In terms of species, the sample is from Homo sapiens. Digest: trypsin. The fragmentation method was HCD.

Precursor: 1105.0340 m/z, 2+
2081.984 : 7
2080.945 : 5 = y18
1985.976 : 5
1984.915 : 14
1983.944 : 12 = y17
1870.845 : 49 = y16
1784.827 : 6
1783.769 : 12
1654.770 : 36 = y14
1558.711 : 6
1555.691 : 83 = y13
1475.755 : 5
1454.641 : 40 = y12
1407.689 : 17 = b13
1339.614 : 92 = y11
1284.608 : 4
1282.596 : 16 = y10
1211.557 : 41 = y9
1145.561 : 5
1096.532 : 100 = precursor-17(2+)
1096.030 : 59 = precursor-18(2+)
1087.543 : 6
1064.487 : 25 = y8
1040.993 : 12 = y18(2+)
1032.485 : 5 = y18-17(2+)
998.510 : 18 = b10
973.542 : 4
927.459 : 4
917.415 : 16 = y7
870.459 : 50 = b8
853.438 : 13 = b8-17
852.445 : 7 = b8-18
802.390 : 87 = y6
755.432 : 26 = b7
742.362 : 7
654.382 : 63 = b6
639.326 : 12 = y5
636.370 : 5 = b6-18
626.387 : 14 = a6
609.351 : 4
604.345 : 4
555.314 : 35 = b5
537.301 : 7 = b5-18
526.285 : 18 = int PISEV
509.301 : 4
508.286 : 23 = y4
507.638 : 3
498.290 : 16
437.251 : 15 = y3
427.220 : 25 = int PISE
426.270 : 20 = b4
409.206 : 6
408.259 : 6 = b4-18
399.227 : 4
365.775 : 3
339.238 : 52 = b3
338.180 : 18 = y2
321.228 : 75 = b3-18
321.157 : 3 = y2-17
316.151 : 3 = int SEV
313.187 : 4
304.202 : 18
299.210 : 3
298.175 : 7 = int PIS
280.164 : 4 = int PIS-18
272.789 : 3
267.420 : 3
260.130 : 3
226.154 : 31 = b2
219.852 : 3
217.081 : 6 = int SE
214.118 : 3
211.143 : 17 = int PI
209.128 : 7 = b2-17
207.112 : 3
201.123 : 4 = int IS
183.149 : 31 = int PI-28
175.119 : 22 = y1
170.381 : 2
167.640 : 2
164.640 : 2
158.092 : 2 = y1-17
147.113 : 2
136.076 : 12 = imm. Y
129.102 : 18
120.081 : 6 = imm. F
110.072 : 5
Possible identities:
1. KPISEVTDGAFFDYMAVYR	99%
Calculated monoisotopic mass: 2208.0561 Da; Precursor mass error: -1.2 ppm; Bond coverage: 18 of 18; Protein: F-box only protein 4 (FBXO4, Q9UKT5); Location: 126-144